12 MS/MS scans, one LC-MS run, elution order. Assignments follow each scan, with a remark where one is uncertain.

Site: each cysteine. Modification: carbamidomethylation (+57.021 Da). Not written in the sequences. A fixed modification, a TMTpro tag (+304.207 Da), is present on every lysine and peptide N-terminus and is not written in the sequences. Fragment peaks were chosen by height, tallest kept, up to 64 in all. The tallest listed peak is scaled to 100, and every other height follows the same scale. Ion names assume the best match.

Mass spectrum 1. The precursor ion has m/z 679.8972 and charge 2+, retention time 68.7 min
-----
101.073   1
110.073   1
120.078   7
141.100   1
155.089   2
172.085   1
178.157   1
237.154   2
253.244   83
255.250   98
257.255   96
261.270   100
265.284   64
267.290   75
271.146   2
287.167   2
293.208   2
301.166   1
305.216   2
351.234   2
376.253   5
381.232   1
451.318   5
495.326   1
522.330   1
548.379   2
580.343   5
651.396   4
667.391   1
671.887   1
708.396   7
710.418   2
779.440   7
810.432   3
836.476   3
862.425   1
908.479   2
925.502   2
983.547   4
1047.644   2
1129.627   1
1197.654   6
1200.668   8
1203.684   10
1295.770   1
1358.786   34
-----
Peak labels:
  451.318 y1 +K
  651.396 y3 +AE
  836.476 y5 +GQ
  983.547 y6 +F
  376.253 b1 +A
  580.343 b3 +FG
  708.396 b4 +Q
  779.440 b5 +A
  908.479 b6 +E
  381.232 y4-H2O++
  495.326 a2
  1358.786 p
  120.078 immonium F
  305.216 whole tag
ID: AFGQAEK (0.85)
PTMs: only the fixed ones
Error: -3.9 ppm
Matched intensity: 13%
Termini: one end was not made by the enzyme

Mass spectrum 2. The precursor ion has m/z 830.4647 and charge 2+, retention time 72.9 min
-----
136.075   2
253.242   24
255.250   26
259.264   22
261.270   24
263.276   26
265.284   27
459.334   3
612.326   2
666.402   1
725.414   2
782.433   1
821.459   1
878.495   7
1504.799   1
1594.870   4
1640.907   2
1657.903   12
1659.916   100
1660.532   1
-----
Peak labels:
  666.402 y3 +QSK
  878.495 y5 +PD
  612.326 b3 +SGY
  725.414 b4 +L
  782.433 b5 +G
  821.459 p-H2O++
  1659.916 p
  136.075 immonium Y
ID: SGYLGPDQSK (0.85)
PTMs: only the fixed ones
Error: +1.4 ppm
Matched intensity: 40%
Termini: one end was not made by the enzyme

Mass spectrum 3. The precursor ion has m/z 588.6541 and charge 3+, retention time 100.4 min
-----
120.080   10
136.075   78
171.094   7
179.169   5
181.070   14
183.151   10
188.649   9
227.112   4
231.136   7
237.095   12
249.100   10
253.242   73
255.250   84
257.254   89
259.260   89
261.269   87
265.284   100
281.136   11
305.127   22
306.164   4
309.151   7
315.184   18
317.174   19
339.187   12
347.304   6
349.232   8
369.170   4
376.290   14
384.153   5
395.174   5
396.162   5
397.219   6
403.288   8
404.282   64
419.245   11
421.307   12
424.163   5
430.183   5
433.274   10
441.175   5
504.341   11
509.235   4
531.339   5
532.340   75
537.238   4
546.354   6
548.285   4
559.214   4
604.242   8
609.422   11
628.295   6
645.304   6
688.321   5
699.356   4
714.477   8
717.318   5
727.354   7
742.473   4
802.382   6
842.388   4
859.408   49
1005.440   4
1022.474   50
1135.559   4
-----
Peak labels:
  306.164 y2 +MR
  419.245 y3 +I
  548.285 y4 +E
  802.382 y7 +GT(-h2o)N
  859.408 y8 +G
  1022.474 y9 +Y
  1135.559 y10 +I
  404.282 b1 +V
  532.340 b2 +Q
  742.473 b4 +PI
  645.304 y5-NH3
  727.354 y6-H2O
  842.388 y8-NH3
  1005.440 y9-NH3
  376.290 a1
  504.341 a2
  714.477 a4
  384.153 int. GT(-h2o)NE
  136.075 immonium Y
ID: VQPIYGGT(-h2o)NEIMR (0.90)
PTMs: dehydration on T8
Error: +2.5 ppm
Matched intensity: 33%
Species: Cricetulus griseus

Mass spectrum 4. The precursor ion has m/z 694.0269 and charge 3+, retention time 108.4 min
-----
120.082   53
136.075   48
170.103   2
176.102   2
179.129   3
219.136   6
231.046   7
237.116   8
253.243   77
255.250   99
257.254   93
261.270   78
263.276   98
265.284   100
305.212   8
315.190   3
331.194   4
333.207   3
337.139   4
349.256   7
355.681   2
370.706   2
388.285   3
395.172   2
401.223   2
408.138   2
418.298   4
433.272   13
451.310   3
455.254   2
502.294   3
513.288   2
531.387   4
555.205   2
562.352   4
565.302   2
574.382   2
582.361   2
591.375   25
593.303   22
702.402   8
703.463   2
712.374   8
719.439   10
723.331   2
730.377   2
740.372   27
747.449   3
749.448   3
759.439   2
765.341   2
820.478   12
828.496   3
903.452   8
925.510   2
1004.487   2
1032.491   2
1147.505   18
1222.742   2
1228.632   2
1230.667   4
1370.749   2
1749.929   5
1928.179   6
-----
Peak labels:
  591.375 y3 +GT(-h2o)K
  719.439 y4 +Q
  820.478 y5 +T
  433.272 b1 +Q
  593.303 b2 +C
  740.372 b3 +F
  1032.491 b5 +YE
  1147.505 b6 +D
  702.402 y4-NH3
  565.302 a2
  712.374 a3
  1004.487 a5
  408.138 int. YED
  555.205 int. FYED
  120.082 immonium F
  136.075 immonium Y
  305.212 whole tag
ID: QCFYEDITQGT(-h2o)K (0.90)
PTMs: dehydration on T11
Error: -0.2 ppm
Matched intensity: 28%
Species: Cricetulus griseus

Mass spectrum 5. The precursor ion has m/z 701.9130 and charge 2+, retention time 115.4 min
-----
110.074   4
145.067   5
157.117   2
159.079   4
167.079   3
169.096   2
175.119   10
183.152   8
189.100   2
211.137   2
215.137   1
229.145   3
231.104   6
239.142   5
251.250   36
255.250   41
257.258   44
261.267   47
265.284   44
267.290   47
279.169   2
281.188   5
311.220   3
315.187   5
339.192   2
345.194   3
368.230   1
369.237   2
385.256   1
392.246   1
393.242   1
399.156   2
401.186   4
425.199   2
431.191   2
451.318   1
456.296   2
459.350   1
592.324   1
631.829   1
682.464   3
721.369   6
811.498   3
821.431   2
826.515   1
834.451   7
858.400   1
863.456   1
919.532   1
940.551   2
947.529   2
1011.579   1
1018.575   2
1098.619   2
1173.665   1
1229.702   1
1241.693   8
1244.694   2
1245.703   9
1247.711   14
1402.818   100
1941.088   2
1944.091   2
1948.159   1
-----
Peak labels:
  175.119 y1 +R
  385.256 y3 +PL
  456.296 y4 +A
  682.464 y6 +LL
  811.498 y7 +E
  940.551 y8 +E
  1011.579 y9 +A
  392.246 b1 +S
  592.324 b3 +AE
  721.369 b4 +E
  834.451 b5 +L
  947.529 b6 +L
  1018.575 b7 +A
  368.230 y3-NH3
  1402.818 p
ID: SAEELLAPLR (0.90)
PTMs: only the fixed ones
Error: -2.7 ppm
Matched intensity: 27%
Species: Cricetulus griseus
Termini: one end was not made by the enzyme

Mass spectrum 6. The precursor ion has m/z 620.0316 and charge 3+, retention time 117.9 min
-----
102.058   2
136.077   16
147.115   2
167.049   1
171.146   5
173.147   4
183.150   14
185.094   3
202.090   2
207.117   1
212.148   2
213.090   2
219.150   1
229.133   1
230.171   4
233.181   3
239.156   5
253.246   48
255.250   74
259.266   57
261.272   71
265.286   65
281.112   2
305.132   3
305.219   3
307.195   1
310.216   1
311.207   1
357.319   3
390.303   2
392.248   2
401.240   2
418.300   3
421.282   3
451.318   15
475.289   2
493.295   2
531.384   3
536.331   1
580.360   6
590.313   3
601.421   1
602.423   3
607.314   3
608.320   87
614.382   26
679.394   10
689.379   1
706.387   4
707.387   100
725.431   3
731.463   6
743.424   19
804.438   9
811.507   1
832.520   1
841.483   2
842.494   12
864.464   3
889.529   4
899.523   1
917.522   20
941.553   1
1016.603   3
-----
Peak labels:
  451.318 y1 +K
  614.382 y2 +Y
  743.424 y3 +E
  842.494 y4 +V
  941.553 y5 +V
  392.248 b1 +S
  493.295 b2 +T
  608.320 b3 +D
  707.387 b4 +V
  804.438 b5 +P
  917.522 b6 +L
  1016.603 b7 +V
  475.289 b2-H2O
  590.313 b3-H2O
  689.379 b4-H2O
  899.523 b6-H2O
  679.394 a4
  889.529 a6
  136.077 immonium Y
ID: STDVPLVVEYK (0.99)
PTMs: only the fixed ones
Error: -0.8 ppm
Matched intensity: 44%
Species: Cricetulus griseus
Termini: one end was not made by the enzyme

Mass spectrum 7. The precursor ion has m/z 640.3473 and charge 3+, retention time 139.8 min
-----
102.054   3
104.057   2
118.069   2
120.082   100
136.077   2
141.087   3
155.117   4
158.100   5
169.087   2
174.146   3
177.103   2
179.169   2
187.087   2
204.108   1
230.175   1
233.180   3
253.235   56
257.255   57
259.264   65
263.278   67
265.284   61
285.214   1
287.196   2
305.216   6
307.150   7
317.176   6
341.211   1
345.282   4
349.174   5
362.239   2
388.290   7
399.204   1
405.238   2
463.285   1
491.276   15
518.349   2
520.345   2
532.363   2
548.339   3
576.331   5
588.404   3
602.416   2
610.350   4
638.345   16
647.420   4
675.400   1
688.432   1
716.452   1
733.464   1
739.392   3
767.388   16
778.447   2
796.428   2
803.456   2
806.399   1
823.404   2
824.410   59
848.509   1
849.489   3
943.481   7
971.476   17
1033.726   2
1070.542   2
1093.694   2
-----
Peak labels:
  548.339 y2 +N(-nh3)K
  778.447 y4 +MV
  849.489 y5 +A
  362.239 b1 +G
  491.276 b2 +E
  638.345 b3 +F
  767.388 b4 +E
  824.410 b5 +G
  971.476 b6 +F
  1070.542 b7 +V
  806.399 b5-H2O
  463.285 a2
  610.350 a3
  739.392 a4
  943.481 a6
  102.054 immonium E
  120.082 immonium F
  305.216 whole tag
ID: GEFEGFVAMVN(-nh3)K (0.55)

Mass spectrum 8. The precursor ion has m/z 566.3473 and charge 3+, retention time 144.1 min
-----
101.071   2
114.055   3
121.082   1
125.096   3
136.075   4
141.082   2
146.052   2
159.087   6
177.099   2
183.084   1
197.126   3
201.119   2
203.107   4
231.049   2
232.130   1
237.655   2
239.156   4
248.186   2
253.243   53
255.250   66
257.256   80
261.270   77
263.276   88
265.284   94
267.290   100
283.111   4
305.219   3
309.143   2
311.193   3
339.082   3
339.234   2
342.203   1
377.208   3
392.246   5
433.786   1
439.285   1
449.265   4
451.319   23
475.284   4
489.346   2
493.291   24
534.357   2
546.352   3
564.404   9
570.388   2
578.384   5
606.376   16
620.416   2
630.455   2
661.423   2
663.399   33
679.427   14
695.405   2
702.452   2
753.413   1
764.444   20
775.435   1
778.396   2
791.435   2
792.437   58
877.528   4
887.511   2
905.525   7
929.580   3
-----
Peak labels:
  451.319 y1 +K
  564.404 y2 +I
  679.427 y3 +D
  392.246 b1 +S
  493.291 b2 +T
  606.376 b3 +L
  663.399 b4 +G
  792.437 b5 +E
  905.525 b6 +L
  661.423 y3-H2O
  475.284 b2-H2O
  887.511 b6-H2O
  578.384 a3
  764.444 a5
  877.528 a6
  342.203 int. LLD
ID: STLGELLDIK (0.99)
PTMs: only the fixed ones
Error: -4.0 ppm
Matched intensity: 25%
Termini: one end was not made by the enzyme

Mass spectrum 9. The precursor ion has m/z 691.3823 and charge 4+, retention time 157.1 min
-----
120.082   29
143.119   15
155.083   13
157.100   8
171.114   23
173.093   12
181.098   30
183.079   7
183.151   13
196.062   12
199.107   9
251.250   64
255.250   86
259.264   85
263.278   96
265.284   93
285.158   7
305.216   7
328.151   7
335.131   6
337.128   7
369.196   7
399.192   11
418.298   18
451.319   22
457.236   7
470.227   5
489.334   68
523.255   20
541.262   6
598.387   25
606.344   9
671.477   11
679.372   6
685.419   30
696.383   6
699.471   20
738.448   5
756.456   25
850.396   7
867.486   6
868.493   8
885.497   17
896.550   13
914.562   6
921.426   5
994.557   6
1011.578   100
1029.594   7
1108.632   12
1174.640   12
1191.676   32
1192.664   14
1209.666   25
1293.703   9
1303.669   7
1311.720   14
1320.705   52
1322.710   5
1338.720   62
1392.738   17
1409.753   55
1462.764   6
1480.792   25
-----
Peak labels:
  451.319 y1 +K
  598.387 y2 +F
  685.419 y3 +S
  756.456 y4 +A
  885.497 y5 +E
  606.344 y9++
  418.298 b1 +L
  489.334 b2 +A
  699.471 b4 +PI
  914.562 b6 +TN
  1011.578 b7 +D(-h2o)
  1108.632 b8 +P
  1338.720 b10 +TE
  1409.753 b11 +A
  1480.792 b12 +A
  738.448 y4-H2O
  867.486 y5-H2O
  896.550 b6-H2O
  994.557 b7-NH3
  1191.676 b9-H2O
  1320.705 b10-H2O
  1392.738 b11-NH3
  671.477 a4
  143.119 int. AV-CO
  171.114 int. AV
  181.098 int. PT-H2O
  199.107 int. PT
  328.151 int. PTE
  470.227 int. PTEAA
  541.262 int. PTEAAA
  120.082 immonium F
  305.216 whole tag
ID: LAPITND(-h2o)PTEAAAVGAVEASFK (0.65); else LAPIT(-h2o)NDPTEAAAVGAVEASFK (0.20)
Positional isomers that this scan does not fully resolve.

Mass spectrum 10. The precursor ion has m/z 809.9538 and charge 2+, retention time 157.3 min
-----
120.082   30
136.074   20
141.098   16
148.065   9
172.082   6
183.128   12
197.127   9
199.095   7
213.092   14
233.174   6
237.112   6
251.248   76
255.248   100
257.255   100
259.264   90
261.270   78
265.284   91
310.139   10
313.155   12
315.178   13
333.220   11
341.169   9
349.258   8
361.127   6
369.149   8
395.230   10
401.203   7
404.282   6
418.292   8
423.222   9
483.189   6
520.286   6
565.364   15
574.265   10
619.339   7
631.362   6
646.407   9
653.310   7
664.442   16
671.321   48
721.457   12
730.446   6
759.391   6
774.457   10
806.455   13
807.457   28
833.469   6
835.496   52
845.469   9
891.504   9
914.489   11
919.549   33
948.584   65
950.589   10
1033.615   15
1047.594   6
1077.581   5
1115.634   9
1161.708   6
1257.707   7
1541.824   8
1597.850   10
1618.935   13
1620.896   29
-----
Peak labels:
  574.265 y5
  671.321 y6 +P
  418.292 b1 +L
  565.364 b2 +F
  664.442 b3 +V
  721.457 b4 +G
  835.496 b5 +N
  948.584 b6 +L
  1257.707 b9 +PPD
  653.310 y6-H2O
  310.139 int. PPD
  423.222 int. LPPD
  120.082 immonium F
ID: LFVGNLPPDITE (0.99)
PTMs: only the fixed ones
Error: -0.5 ppm
Matched intensity: 22%
Termini: one end was not made by the enzyme

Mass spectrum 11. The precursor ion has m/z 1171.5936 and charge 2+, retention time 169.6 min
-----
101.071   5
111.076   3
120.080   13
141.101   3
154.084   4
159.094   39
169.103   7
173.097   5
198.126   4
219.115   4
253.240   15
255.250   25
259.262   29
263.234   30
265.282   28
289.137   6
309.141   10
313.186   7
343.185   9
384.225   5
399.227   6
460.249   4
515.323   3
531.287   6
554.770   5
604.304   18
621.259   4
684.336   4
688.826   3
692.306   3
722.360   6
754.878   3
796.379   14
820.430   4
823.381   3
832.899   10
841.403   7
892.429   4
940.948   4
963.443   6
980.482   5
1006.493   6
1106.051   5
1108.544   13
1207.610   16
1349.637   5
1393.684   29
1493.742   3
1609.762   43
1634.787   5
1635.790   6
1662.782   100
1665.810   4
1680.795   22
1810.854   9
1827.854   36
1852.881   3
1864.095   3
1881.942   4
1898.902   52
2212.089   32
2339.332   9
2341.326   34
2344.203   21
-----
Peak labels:
  515.323 y5
  980.482 b7
  1108.544 b8 +Q
  1207.610 b9 +V
  1393.684 b10 +W
  1609.762 b12 +DT
  1680.795 b13 +A
  1827.854 b14 +F
  1898.902 b15 +A
  313.186 y3-H2O
  604.304 b3-NH3
  963.443 b7-NH3
  1662.782 b13-H2O
  1810.854 b14-NH3
  219.115 int. AF
  384.225 int. AIQA
  101.071 immonium Q
  120.080 immonium F
  159.094 immonium W
ID: MQGTNGSQVWDTAFAIQAL (0.90)
PTMs: only the fixed ones
Error: +1.2 ppm
Matched intensity: 51%
Species: Cricetulus griseus
Termini: one end was not made by the enzyme

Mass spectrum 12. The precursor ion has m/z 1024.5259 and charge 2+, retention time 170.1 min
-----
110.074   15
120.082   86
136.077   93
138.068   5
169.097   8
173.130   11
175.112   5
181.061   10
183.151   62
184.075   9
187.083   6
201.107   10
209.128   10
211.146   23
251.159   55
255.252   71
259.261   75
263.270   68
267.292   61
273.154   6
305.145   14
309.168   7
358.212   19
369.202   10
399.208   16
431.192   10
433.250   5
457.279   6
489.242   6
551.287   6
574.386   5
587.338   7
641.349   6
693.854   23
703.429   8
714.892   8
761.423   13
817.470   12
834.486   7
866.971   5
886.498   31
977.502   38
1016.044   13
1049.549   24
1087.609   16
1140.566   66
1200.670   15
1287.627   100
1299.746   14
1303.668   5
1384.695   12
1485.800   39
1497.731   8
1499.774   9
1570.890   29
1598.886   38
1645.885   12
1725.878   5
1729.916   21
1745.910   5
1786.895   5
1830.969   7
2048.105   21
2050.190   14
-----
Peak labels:
  305.145 y3 +SQA
  551.287 y5 +FV
  761.423 y7 +PI
  574.386 b3 +LGV
  703.429 b4 +E
  817.470 b5 +N
  977.502 b6 +C
  1140.566 b7 +Y
  1287.627 b8 +F
  1384.695 b9 +P
  1830.969 b13
  1725.878 b12-H2O
  358.212 int. FPI
  457.279 int. PIFV
  120.082 immonium F
  136.077 immonium Y
ID: LGVENCYFPIFVSQA (0.99)
PTMs: only the fixed ones
Error: -1.8 ppm
Matched intensity: 34%
Termini: one end was not made by the enzyme

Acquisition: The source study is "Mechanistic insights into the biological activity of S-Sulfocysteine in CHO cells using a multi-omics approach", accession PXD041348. The sample is from Cricetulus griseus. Recorded for this sample: run type: fraction series; strain: CHO-K1 GS; material: cells; extract: tryptic peptides, high pH reversed-phase fraction; fraction: fraction 3. Digestion enzyme: trypsin. The mass spectrometer was timsTOF Pro.